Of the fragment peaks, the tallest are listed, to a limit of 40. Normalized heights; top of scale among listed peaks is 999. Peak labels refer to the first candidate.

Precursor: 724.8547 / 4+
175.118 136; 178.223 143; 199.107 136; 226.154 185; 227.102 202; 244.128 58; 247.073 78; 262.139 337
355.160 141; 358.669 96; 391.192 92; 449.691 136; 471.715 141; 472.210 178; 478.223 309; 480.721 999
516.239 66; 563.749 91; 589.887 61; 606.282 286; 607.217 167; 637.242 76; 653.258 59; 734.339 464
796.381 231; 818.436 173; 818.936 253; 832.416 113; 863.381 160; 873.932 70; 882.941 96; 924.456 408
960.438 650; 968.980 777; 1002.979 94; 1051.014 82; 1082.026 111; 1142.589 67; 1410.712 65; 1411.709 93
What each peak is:
y(1)	175.118
y(3)	391.192
y(4)	478.223
y(5)	606.282
y(6)	734.339
y(7)	863.381
y(8)	960.438
y(8)²⁺	480.721
y(9)²⁺	516.239
y(19)²⁺	1051.014
b(8)	796.381
b(16)²⁺	832.416
b(17)²⁺	882.941
b(19)²⁺	968.980
b(21)²⁺	1082.026
y(6)-H2O²⁺	358.669
y(8)-H2O²⁺	471.715
y(8)-NH3²⁺	472.210
b(17)-H2O²⁺	873.932
b(18)-H2O²⁺	924.456
int(TP)	199.107
int(PK)	226.154
int(EP)	227.102
int(PEQ)	355.160
First choice: GDEPKPATPIASERVDTTAPEQQSTDR
Match confidence: 90%
PTMs: none
Formula: C119H194N36O48
Precursor error: +1.7 ppm
Explained intensity: 76%
Cleavages seen: 11 of 26
Source protein: Sec-independent protein translocase protein TatA (tatA, A0QZ40)
Residues: 52-78
Protein's organism: Mycolicibacterium smegmatis
Neutral mass: 2895.390 Da
Stretches of unproven order: G1-T8, P9-D16, T25-D26

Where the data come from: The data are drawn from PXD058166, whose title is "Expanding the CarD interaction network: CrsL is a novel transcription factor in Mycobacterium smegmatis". The sample was prepared from Mycolicibacterium smegmatis. Recorded for this sample: material: cells; genotype: CarD-FLAG; treatment: anhydrotetracycline induction; dose: 1 ng/mL anhydrotetracycline; time: stationary phase (24 h); medium: Middlebrook 7H9 with 0.2% glycerol and 0.05% Tween 80; extract: anti-FLAG immunoprecipitation eluate. The protease here was trypsin. Instrument = Orbitrap Fusion Lumos; fragmentation = HCD.